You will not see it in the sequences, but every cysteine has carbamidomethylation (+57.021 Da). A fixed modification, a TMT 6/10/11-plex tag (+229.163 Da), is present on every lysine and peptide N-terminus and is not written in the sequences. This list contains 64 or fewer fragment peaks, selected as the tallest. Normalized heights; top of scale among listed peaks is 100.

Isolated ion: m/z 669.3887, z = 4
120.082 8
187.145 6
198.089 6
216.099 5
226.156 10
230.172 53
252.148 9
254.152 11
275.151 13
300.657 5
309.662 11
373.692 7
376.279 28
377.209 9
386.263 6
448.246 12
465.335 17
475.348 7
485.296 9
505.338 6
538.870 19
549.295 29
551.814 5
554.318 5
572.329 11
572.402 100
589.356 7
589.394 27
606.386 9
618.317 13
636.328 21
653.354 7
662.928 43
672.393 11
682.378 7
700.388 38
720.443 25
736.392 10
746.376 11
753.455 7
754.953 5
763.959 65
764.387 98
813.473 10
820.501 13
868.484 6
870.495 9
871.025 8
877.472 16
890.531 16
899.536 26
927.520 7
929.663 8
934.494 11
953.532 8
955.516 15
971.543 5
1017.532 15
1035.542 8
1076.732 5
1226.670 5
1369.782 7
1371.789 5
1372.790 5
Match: M[Oxidation]ATSQIGTLSDFTFKPVK
Chance of being right: 99%
Not ruled out: nothing close
Modifications: oxidation on M1
Elemental formula: C113[13C]12H203N24[15N]3O34S
Backbone bonds with an ion: 17 of 17
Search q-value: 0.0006
From protein: Putative cell wall binding repeat 2-containing protein (Dhaf_4483, B8FWI6)
Residues: 496-513
Species: Desulfitobacterium hafniense
Measured neutral mass: 2673.526 Da
Residues whose order the peaks leave open: none
Matched peaks: 376.279 [y1]; 475.348 [y2]; 572.402 [y3]; 929.663 [y4]; 465.335 [y4^2]; 1076.732 [y5]; 538.870 [y5^2]; 589.394 [y6^2]; 662.928 [y7^2]; 720.443 [y8^2]; 763.959 [y9^2]; 820.501 [y10^2]; 871.025 [y11^2]; 899.536 [y12^2]; 377.209 [b1]; 448.246 [b2]; 549.295 [b3]; 636.328 [b4]; 764.387 [b5]; 877.472 [b6]; 934.494 [b7]; 1035.542 [b8]; 754.953 [y9-18^2]; 890.531 [y12-18^2]; 485.296 [b3-64]; 572.329 [b4-64]; 618.317 [b4-18]; 700.388 [b5-64]; 746.376 [b5-18]; 813.473 [b6-64]; 870.495 [b7-64]; 971.543 [b8-64]; 1017.532 [b8-18]; 736.392 [a5]; 198.089 [internal-SQ-18]; 216.099 [internal-SQ]; 505.338 [internal-FK]; 606.386 [internal-TFK]; 753.455 [internal-FTFK]; 120.082 [immonium F]; 230.172 [cleaved tag]

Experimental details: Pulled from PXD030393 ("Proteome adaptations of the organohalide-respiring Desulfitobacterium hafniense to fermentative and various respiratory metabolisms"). Taxonomy: Desulfitobacterium hafniense DCB-2. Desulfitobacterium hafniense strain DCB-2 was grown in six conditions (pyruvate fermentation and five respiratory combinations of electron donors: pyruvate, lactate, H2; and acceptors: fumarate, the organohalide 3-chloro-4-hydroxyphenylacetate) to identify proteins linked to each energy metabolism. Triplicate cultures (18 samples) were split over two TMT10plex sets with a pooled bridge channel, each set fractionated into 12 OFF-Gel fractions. The sample: strain: DCB-2; material: cells; extract: OFF-Gel peptide fraction; fraction: 11. Digest: trypsin. MS instrument: Orbitrap Fusion Lumos | fragmentation: HCD.